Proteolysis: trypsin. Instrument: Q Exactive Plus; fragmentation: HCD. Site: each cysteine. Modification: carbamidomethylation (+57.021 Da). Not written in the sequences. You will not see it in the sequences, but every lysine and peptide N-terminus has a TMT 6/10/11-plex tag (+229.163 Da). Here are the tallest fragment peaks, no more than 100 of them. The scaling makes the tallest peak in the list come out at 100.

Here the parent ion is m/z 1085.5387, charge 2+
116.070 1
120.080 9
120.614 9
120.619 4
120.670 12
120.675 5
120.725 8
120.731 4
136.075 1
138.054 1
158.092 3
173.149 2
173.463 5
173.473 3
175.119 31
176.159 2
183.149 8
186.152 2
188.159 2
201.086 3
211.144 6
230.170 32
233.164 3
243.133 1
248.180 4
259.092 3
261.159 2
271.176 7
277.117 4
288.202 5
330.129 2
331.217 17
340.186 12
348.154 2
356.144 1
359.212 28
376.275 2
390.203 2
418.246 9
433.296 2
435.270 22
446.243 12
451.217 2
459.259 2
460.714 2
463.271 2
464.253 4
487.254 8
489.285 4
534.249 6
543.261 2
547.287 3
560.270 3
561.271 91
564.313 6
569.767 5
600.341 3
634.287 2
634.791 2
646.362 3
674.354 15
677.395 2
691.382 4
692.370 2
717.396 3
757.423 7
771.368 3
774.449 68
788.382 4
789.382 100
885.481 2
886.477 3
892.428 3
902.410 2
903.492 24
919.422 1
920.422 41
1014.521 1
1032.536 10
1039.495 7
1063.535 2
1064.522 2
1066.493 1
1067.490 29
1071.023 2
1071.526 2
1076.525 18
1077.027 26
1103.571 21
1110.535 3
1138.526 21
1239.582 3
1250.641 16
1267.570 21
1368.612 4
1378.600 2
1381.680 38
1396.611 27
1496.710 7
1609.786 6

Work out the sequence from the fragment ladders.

The precursor, m/z 1085.5387 with charge state 2+, has neutral mass 2169.063 Da.

y series, C-terminal end first, starting from the mass of water plus a proton (19.018):
y1 175.119: +156.101 = R
y2 288.202: +113.083 = L/I
y3 435.270: +147.068 = F
y4 564.313: +129.043 = E
y5 677.395: +113.082 = L/I
y6 774.449: +97.054 = P
y7 903.492: +129.043 = E
y8 1032.536: +129.044 = E
y9 1103.571: +71.035 = A
y10 1250.641: +147.070 = F
y11 1381.680: +131.039 = M
y12 1496.710: +115.030 = D
y13 1609.786: +113.076 = L/I
Gap from the last y ion to MH+: 560.28 = an unassigned stretch

The b series is read from the N-terminus and starts from a proton (1.007):
b1 359.212: +358.205 = E with the terminal +229.16
b2 446.243: +87.031 = S
b3 561.271: +115.028 = D
b4 674.354: +113.083 = L/I
b5 789.382: +115.028 = D
b6 920.422: +131.040 = M
b7 1067.490: +147.068 = F
b8 1138.526: +71.036 = A
b9 1267.570: +129.044 = E
b10 1396.611: +129.041 = E

ESDLDMFAEEPIEFIR, calculated mass 2169.050 Da, is the peptide that was matched. Telling L from I takes more than these masses.

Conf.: 90%
Ions assigned:
- 120.08: imm(F)
- 158.09: y_1-NH3+
- 175.12: y_1+
- 183.15: internal-PI-CO
- 201.09: internal-AE
- 211.14: internal-PI
- 230.17: whole tag
- 233.16: internal-FI-CO
- 243.13: internal-IE
- 259.09: internal-EE
- 261.16: internal-FI
- 271.18: y_2-NH3+
- 277.12: internal-EF
- 288.20: y_2+
- 330.13: internal-AEE
- 331.22: a_1+
- 340.19: internal-EPI
- 348.15: internal-FAE
- 356.14: internal-EEP
- 359.21: b_1+
- 390.20: internal-IEF
- 418.25: a_2+
- 435.27: y_3+
- 446.24: b_2+
- 487.25: internal-PIEF
- 543.26: b_3-H2O+
- 547.29: y_4-NH3+
- 561.27: b_3+
- 564.31: y_4+
- 600.34: internal-PIEFI
- 646.36: a_4+
- 674.35: b_4+
- 677.40: y_5+
- 757.42: y_6-NH3+
- 771.37: b_5-H2O+
- 774.45: y_6+
- 789.38: b_5+
- 885.48: y_7-H2O+
- 886.48: y_7-H2O+ isotope
- 892.43: a_6+
- 902.41: b_6-H2O+
- 903.49: y_7+
- 920.42: b_6+
- 1014.52: y_8-H2O+
- 1032.54: y_8+
- 1039.50: a_7+
- 1067.49: b_7+
- 1076.53: p-H2O++
- 1077.03: p-H2O++ isotope
- 1103.57: y_9+
- 1110.54: a_8+
- 1138.53: b_8+
- 1239.58: a_9+
- 1250.64: y_10+
- 1267.57: b_9+
- 1368.61: a_10+
- 1378.60: b_10-H2O+
- 1381.68: y_11+
- 1396.61: b_10+
- 1496.71: y_12+
- 1609.79: y_13+